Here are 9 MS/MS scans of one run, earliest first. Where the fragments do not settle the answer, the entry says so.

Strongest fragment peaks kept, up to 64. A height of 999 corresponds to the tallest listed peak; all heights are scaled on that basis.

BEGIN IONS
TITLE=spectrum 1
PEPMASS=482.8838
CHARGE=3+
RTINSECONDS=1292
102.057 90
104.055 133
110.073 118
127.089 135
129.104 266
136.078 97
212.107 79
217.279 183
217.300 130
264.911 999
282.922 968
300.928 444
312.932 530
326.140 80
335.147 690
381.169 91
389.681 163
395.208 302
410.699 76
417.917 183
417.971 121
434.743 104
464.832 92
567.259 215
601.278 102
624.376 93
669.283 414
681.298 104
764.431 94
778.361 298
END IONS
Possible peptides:
  MRHEDPNGDYGR - probable
Mods: none
Interpreted peaks: 102.057 -> immonium E; 104.055 -> immonium M; 110.073 -> immonium H; 136.078 -> immonium Y; 326.140 -> b5-H2O++; 335.147 -> b5++; 381.169 -> y7-NH3++; 389.681 -> y7++; 395.208 -> y3; 567.259 -> y5; 669.283 -> b5; 681.298 -> y6; 778.361 -> y7

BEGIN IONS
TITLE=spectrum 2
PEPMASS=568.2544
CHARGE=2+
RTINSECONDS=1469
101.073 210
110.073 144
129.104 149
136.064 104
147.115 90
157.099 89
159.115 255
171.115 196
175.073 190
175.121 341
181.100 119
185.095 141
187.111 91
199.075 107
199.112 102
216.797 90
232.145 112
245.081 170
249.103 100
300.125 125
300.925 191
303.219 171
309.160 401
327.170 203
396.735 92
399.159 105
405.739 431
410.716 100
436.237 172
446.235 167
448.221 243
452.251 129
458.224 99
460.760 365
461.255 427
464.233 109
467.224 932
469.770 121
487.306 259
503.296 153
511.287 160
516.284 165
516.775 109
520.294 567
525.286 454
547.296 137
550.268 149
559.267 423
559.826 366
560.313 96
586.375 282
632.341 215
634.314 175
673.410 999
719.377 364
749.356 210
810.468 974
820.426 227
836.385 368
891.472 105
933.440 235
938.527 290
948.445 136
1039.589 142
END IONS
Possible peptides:
  DSPSDSVSEGR - confident
Mods: none
Interpreted peaks: 175.073 -> a2; 175.121 -> y1; 232.145 -> y2; 300.125 -> b3; 448.221 -> y4; 467.224 -> y9++; 547.296 -> y5; 749.356 -> y7; 836.385 -> y8; 933.440 -> y9

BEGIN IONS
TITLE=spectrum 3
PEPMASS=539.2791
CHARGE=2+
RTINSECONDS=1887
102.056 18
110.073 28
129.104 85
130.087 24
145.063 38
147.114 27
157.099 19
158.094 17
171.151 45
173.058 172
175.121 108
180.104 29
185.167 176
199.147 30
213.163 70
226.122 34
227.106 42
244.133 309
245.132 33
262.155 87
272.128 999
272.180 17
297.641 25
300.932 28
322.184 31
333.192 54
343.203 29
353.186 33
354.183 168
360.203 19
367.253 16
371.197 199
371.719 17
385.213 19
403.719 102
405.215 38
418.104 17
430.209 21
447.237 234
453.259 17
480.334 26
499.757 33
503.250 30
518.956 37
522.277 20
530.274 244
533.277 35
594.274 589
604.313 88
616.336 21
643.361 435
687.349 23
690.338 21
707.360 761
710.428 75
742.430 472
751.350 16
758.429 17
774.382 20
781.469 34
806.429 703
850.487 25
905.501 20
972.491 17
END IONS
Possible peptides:
  DGVVIM(ox)NASR - confident
Mods: oxidation on M6
Interpreted peaks: 129.104 -> GV-CO internal; 145.063 -> a2; 157.099 -> GV internal; 158.094 -> y1-NH3; 171.151 -> VV-CO internal; 173.058 -> b2; 175.121 -> y1; 185.167 -> VI-CO internal; 199.147 -> VV internal; 213.163 -> VI internal; 244.133 -> a3; 262.155 -> y2; 272.128 -> b3; 297.641 -> y5++; 322.184 -> y6-CH4SO++; 333.192 -> y3; 343.203 -> a4; 353.186 -> b4-H2O; 354.183 -> y6++; 360.203 -> VIM(ox) internal; 371.197 -> b4; 371.719 -> y7-CH4SO++; 403.719 -> y7++; 430.209 -> y4-NH3; 447.237 -> y4; 530.274 -> p-H2O++; 594.274 -> y5; 643.361 -> y6-CH4SO; 690.338 -> y6-NH3; 707.360 -> y6; 742.430 -> y7-CH4SO; 806.429 -> y7; 905.501 -> y8

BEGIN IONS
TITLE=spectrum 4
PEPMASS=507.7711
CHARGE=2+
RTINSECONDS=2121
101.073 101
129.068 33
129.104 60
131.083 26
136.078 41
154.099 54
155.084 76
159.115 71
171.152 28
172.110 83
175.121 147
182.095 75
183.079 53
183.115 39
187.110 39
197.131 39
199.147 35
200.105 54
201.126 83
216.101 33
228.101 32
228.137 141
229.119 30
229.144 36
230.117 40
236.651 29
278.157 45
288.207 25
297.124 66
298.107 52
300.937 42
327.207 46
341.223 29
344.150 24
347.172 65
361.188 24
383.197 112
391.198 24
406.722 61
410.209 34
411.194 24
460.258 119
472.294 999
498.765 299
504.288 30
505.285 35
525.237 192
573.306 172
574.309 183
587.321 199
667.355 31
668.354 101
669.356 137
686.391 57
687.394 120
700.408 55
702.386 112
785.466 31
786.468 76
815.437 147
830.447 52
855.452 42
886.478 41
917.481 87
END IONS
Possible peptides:
  QADIDPSIR - confident
Mods: none; Protein match: Ribosomal RNA small subunit methyltransferase A (rsmA, A0AB35G2R0)
Interpreted peaks: 101.073 -> a1; 172.110 -> a2; 175.121 -> y1; 182.095 -> b2-H2O; 183.079 -> b2-NH3; 183.115 -> SI-H2O internal; 200.105 -> b2; 201.126 -> SI internal; 228.137 -> y4-NH3++; 229.119 -> DI internal; 236.651 -> y4++; 288.207 -> y2; 297.124 -> b3-H2O; 298.107 -> b3-NH3; 344.150 -> DID internal; 410.209 -> b4-H2O; 411.194 -> b4-NH3; 472.294 -> y4; 498.765 -> p-H2O++; 525.237 -> b5-H2O; 587.321 -> y5; 700.408 -> y6; 815.437 -> y7; 886.478 -> y8
Likely also present: GAVVLPNGTGK [z=2] - 129.068 -> b2; 327.207 -> b4; 573.306 -> y6; 686.391 -> y7; 785.466 -> y8

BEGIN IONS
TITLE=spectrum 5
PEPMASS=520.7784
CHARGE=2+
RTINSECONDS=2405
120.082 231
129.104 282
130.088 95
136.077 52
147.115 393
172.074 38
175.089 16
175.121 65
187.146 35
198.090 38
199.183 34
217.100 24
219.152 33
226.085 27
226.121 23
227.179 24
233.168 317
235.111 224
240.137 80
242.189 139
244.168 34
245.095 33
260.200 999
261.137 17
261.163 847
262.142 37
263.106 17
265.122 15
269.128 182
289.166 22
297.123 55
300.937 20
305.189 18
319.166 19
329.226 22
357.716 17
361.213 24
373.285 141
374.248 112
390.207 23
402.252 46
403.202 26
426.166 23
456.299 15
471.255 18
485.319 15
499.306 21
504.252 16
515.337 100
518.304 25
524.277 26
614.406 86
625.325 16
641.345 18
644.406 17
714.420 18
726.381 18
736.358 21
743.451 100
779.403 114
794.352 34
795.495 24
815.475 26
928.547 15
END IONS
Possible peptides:
  (pyro)-QNTPVEITR - possible
Interpreted peaks: 175.121 -> y1; 198.090 -> a2; 226.085 -> b2; 357.716 -> y6++; 518.304 -> y4; 714.420 -> y6; 815.475 -> y7

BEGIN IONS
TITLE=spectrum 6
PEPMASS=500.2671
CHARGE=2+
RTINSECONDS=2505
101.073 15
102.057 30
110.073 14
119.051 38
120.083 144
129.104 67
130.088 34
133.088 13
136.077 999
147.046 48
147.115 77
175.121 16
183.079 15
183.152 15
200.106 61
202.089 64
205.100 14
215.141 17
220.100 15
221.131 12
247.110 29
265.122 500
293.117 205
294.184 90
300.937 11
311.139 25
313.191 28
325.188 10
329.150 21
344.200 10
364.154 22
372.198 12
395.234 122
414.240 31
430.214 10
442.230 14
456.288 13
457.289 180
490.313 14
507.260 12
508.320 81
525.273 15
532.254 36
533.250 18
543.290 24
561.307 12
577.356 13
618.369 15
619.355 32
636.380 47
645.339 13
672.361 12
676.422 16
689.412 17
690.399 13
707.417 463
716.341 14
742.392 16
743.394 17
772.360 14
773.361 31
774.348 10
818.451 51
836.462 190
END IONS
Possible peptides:
  YEAQLTFK - confident
Mods: none
Interpreted peaks: 101.073 -> immonium Q; 102.057 -> immonium E; 120.083 -> immonium F; 129.104 -> y1-H2O; 130.088 -> y1-NH3; 136.077 -> immonium Y; 147.115 -> y1; 200.106 -> AQ internal; 215.141 -> LT internal; 265.122 -> a2; 293.117 -> b2; 294.184 -> y2; 311.139 -> EAQ-H2O internal; 313.191 -> AQL internal; 329.150 -> EAQ internal; 364.154 -> b3; 395.234 -> y3; 414.240 -> AQLT internal; 490.313 -> y4-H2O; 508.320 -> y4; 618.369 -> y5-H2O; 619.355 -> y5-NH3; 636.380 -> y5; 689.412 -> y6-H2O; 707.417 -> y6; 818.451 -> y7-H2O; 836.462 -> y7

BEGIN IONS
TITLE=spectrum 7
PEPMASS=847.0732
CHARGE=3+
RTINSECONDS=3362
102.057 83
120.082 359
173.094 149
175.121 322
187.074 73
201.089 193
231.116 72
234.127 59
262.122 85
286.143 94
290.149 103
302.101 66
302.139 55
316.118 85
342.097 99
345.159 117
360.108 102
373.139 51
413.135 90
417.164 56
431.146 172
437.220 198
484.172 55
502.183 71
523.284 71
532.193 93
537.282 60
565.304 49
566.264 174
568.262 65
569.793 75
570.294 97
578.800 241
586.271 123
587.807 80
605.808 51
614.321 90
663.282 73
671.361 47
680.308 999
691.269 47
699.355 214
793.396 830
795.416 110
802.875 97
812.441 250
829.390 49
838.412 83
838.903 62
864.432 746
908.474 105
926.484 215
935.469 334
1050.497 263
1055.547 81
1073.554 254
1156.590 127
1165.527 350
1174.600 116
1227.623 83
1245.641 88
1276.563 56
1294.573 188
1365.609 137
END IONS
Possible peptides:
  EGVYHIINFTAEDDAAINEFDR - confident
Mods: none
Interpreted peaks: 102.057 -> a1; 120.082 -> immonium F; 173.094 -> TA internal; 175.121 -> y1; 187.074 -> b2; 201.089 -> AE internal; 234.127 -> NF-CO internal; 262.122 -> NF internal; 286.143 -> b3; 290.149 -> y2; 302.101 -> DDA internal; 302.139 -> TAE internal; 316.118 -> AED internal; 342.097 -> EDD-H2O internal; 360.108 -> EDD internal; 373.139 -> DDAA internal; 417.164 -> TAED internal; 431.146 -> AEDD internal; 437.220 -> y3; 537.282 -> b9++; 566.264 -> y4; 568.262 -> b5-H2O; 578.800 -> b10-H2O++; 586.271 -> b5; 587.807 -> b10++; 614.321 -> b11-H2O++; 663.282 -> y5-NH3; 671.361 -> a6; 680.308 -> y5; 699.355 -> b6; 793.396 -> y6; 802.875 -> b14++; 812.441 -> b7; 829.390 -> b15-H2O++; 864.432 -> y7; 908.474 -> b8-H2O; 926.484 -> b8; 935.469 -> y8; 1050.497 -> y9; 1055.547 -> b9-H2O; 1073.554 -> b9; 1156.590 -> b10-H2O; 1165.527 -> y10; 1174.600 -> b10; 1227.623 -> b11-H2O; 1245.641 -> b11; 1276.563 -> y11-H2O; 1294.573 -> y11; 1365.609 -> y12

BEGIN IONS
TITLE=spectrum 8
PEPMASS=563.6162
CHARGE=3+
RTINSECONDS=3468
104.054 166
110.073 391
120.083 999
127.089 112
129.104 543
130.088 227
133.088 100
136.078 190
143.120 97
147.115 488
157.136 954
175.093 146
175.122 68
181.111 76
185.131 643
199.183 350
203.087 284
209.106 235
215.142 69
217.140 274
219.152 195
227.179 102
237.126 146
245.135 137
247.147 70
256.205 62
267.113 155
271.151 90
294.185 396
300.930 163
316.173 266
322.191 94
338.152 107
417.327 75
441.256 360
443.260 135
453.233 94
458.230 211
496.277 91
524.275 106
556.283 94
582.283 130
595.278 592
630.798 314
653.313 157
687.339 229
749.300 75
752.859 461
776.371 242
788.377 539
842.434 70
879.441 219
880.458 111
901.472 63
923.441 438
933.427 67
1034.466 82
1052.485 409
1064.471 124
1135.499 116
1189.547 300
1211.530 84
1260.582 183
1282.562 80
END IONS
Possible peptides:
  IAMLAHEFGYDFFK - confident
Mods: none
Interpreted peaks: 104.054 -> immonium M; 110.073 -> immonium H; 120.083 -> immonium F; 129.104 -> y1-H2O; 130.088 -> y1-NH3; 136.078 -> immonium Y; 147.115 -> y1; 157.136 -> a2; 175.093 -> AM-CO internal; 181.111 -> AH-CO internal; 185.131 -> b2; 203.087 -> AM internal; 209.106 -> AH internal; 217.140 -> ML-CO internal; 245.135 -> ML internal; 267.113 -> HE internal; 294.185 -> y2; 316.173 -> b3; 322.191 -> LAH internal; 338.152 -> AHE internal; 441.256 -> y3; 453.233 -> MLAH internal; 556.283 -> y4; 595.278 -> y9++; 630.798 -> y10++; 687.339 -> y11++; 752.859 -> y12++; 776.371 -> y6; 788.377 -> y13++; 923.441 -> y7; 1034.466 -> y8-H2O; 1052.485 -> y8; 1189.547 -> y9; 1260.582 -> y10

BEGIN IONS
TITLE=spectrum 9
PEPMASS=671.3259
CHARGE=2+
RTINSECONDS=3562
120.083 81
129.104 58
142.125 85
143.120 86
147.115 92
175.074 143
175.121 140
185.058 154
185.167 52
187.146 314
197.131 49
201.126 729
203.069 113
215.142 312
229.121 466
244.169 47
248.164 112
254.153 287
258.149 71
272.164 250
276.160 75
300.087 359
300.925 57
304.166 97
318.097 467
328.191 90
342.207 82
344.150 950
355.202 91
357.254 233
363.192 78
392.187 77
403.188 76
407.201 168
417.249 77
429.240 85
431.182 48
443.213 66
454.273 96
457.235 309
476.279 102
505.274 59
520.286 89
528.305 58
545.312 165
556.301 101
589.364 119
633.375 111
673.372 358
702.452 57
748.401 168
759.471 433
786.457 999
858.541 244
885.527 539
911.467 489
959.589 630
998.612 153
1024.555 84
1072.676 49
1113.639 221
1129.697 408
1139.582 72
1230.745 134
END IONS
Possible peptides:
  DSDIYDLLMEK - confident
Mods: none
Interpreted peaks: 129.104 -> y1-H2O; 147.115 -> y1; 175.074 -> a2; 185.058 -> b2-H2O; 203.069 -> b2; 258.149 -> y2-H2O; 276.160 -> y2; 300.087 -> b3-H2O; 318.097 -> b3; 342.207 -> DLL internal; 392.187 -> DIY internal; 403.188 -> a4; 407.201 -> y3; 431.182 -> b4; 505.274 -> IYDL internal; 520.286 -> y4; 633.375 -> y5; 748.401 -> y6; 911.467 -> y7; 1024.555 -> y8; 1139.582 -> y9
Likely also present: DLDLVLQQIER [z=2] - 175.121 -> y1; 229.121 -> b2; 304.166 -> y2; 344.150 -> b3; 417.249 -> y3; 457.235 -> b4; 545.312 -> y4; 556.301 -> b5; 673.372 -> y5; 786.457 -> y6; 885.527 -> y7; 998.612 -> y8; 1113.639 -> y9

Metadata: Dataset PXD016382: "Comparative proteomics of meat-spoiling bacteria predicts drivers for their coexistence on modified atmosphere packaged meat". The sample: material: bacterial cells; medium: meat simulation medium; time: exponential growth phase. Cleavage enzyme: trypsin. Tandem mass spectra were obtained on Q Exactive HF-X by means of HCD fragmentation.